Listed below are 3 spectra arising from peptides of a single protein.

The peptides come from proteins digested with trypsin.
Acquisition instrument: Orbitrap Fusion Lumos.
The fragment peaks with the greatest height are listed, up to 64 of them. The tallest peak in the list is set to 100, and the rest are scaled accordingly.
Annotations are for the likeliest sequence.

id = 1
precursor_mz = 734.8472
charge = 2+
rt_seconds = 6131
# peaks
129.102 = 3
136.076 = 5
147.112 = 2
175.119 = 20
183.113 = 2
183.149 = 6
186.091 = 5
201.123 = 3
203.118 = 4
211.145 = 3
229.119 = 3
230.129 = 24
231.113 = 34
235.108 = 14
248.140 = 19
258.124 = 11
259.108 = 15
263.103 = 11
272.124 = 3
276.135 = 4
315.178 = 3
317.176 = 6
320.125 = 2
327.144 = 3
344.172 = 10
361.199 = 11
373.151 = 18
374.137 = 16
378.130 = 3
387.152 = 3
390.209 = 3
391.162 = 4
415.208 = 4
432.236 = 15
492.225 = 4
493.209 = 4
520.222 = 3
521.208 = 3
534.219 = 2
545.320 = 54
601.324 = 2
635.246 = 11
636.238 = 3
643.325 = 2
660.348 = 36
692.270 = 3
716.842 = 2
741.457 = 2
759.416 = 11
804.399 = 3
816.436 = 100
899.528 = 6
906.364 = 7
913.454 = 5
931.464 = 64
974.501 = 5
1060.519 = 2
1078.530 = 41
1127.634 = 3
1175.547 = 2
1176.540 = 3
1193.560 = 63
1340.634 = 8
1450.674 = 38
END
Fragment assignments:
| m/z | ion |
|---|---|
| 175.119 | y1 +R |
| 361.199 | y2 +W |
| 432.236 | y3 +A |
| 545.320 | y4 +L |
| 660.348 | y5 +D |
| 759.416 | y6 +V |
| 816.436 | y7 +G |
| 931.464 | y8 +D |
| 1078.530 | y9 +F |
| 1193.560 | y10 +D |
| 1340.634 | y11 +F |
| 276.135 | b2 +QF |
| 391.162 | b3 +D |
| 344.172 | y2-NH3 |
| 415.208 | y3-NH3 |
| 643.325 | y5-NH3 |
| 913.454 | y8-H2O |
| 1060.519 | y9-H2O |
| 1175.547 | y10-H2O |
| 1176.540 | y10-NH3 |
| 258.124 | b2-H2O |
| 259.108 | b2-NH3 |
| 373.151 | b3-H2O |
| 374.137 | b3-NH3 |
| 520.222 | b4-H2O |
| 521.208 | b4-NH3 |
| 635.246 | b5-H2O |
| 692.270 | b6-H2O |
| 906.364 | b8-H2O |
| 248.140 | a2 |
| 201.123 | int. DL-CO |
| 229.119 | int. DL |
| 235.108 | int. FD-CO |
| 263.103 | int. FD |
| 272.124 | int. DGV |
| 320.125 | int. FDG |
| 378.130 | int. DFD |
| 387.152 | int. DGVD |
Rank 1: QFDFDGVDLAWR
How sure: very strong
Other contenders: none in contention

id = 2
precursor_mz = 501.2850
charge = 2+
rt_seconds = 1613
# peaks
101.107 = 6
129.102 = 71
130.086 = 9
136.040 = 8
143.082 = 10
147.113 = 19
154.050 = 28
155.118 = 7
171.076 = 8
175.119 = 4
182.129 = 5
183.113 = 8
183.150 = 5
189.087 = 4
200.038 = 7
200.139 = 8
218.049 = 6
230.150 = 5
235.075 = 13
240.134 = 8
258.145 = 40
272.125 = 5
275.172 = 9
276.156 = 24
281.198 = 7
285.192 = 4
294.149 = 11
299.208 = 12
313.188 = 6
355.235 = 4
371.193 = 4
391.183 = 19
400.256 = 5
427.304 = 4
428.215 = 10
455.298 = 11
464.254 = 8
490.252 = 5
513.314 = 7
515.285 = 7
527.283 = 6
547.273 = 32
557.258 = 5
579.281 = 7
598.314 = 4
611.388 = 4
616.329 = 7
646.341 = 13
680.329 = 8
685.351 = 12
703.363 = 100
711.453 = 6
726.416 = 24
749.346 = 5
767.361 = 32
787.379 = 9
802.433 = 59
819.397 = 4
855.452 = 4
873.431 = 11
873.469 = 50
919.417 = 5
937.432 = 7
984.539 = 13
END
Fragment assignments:
| m/z | ion |
|---|---|
| 147.113 | y1 +K |
| 276.156 | y2 +E |
| 391.183 | y3 +D |
| 490.252 | y4 +V |
| 547.273 | y5 +G |
| 646.341 | y6 +V |
| 703.363 | y7 +G |
| 802.433 | y8 +V |
| 873.469 | y9 +A |
| 200.139 | b2 +KA |
| 299.208 | b3 +V |
| 455.298 | b5 +GV |
| 611.388 | b7 +GV |
| 726.416 | b8 +D |
| 855.452 | b9 +E |
| 129.102 | y1-H2O |
| 130.086 | y1-NH3 |
| 258.145 | y2-H2O |
| 685.351 | y7-H2O |
| 182.129 | b2-H2O |
| 183.113 | b2-NH3 |
| 281.198 | b3-H2O |
| 101.107 | a1 |
| 427.304 | a5 |
| 272.125 | int. GVD |
| 313.188 | int. VGVG |
| 371.193 | int. VGVD |
Rank 1: KAVGVGVDEK
How sure: very strong
Other contenders: none in contention
Looks chimeric with: SM[Oxidation]STDGLM[Oxidation]K (2+), giving b2 235.075, y2 294.149, y4 464.254, y5 579.281, y6 680.329, y7 767.361

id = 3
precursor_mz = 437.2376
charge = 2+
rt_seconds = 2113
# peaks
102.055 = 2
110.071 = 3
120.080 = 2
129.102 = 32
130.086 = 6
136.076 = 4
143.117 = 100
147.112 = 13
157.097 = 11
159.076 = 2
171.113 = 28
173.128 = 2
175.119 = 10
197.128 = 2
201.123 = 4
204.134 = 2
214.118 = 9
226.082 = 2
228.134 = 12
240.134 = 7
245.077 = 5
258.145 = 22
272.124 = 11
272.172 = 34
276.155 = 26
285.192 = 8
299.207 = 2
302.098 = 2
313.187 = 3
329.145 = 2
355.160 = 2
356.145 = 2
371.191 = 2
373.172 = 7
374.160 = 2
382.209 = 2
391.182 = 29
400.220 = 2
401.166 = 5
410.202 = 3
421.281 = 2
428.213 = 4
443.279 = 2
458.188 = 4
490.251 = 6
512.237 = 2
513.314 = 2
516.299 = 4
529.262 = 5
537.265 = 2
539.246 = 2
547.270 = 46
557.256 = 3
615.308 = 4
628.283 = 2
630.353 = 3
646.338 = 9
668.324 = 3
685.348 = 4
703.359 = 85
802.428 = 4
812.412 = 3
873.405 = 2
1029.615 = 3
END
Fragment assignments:
| m/z | ion |
|---|---|
| 147.112 | y1 +K |
| 276.155 | y2 +E |
| 391.182 | y3 +D |
| 490.251 | y4 +V |
| 547.270 | y5 +G |
| 646.338 | y6 +V |
| 703.359 | y7 +G |
| 802.428 | y8 +V |
| 171.113 | b2 +AV |
| 228.134 | b3 +G |
| 129.102 | y1-H2O |
| 130.086 | y1-NH3 |
| 258.145 | y2-H2O |
| 373.172 | y3-H2O |
| 374.160 | y3-NH3 |
| 529.262 | y5-H2O |
| 685.348 | y7-H2O |
| 143.117 | a2 |
| 157.097 | int. VG |
| 214.118 | int. GVG |
| 245.077 | int. DE |
| 272.124 | int. GVD |
| 313.187 | int. VGVG |
| 371.191 | int. VGVD |
| 401.166 | int. GVDE |
| 102.055 | imm. E |
Rank 1: AVGVGVDEK
How sure: very strong
Other contenders: none in contention

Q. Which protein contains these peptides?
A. GH18 domain-containing protein (g.25229, A0A1B6GWC3, Cuerna arida).

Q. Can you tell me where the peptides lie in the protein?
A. QFDFDGVDLAWR (156-167), KAVGVGVDEK (189-198), AVGVGVDEK (190-198).

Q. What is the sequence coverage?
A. Residue count: 22 covered of 200 total (11%).